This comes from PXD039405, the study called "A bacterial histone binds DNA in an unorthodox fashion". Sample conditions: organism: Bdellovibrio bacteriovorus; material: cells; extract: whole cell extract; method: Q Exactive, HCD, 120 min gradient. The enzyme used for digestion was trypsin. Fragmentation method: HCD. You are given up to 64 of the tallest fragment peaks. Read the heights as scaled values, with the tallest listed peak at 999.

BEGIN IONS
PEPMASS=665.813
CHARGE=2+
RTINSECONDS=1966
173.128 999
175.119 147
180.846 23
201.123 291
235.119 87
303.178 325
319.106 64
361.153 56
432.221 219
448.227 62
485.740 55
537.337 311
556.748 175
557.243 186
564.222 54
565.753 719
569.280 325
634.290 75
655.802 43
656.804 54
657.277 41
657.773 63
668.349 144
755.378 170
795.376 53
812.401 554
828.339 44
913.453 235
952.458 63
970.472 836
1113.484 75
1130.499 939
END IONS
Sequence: TVC(+57.02)GTGSVHEQR 99%
PTMs: carbamidomethylation on C3
Chemical formula: C52H87N19O20S
Share of listed intensity explained: 90%
Source protein: Homogentisate 1,2-dioxygenase (B9G79_03425, A0A1Z3N5K5)
Residues: 124-135
Organism: Bdellovibrio bacteriovorus
Observed mass: 1329.611 Da
Peak identities: 173.128 -> a2, 1130.499 -> y10, 970.472 -> y9, 565.753 -> y10^2, 812.401 -> y7, 569.280 -> y4, 303.178 -> y2, 201.123 -> b2, 913.453 -> y8, 432.221 -> y3, 557.243 -> y10-17^2, 556.748 -> y10-18^2, 755.378 -> y6, 175.119 -> y1, 668.349 -> y5, 1113.484 -> y10-17, 319.106 -> int. C(+57.02)GT, 952.458 -> y9-18, 448.227 -> y8-18^2, 361.153 -> b3, 485.740 -> y9^2, 656.804 -> precursor-18^2, 795.376 -> y7-17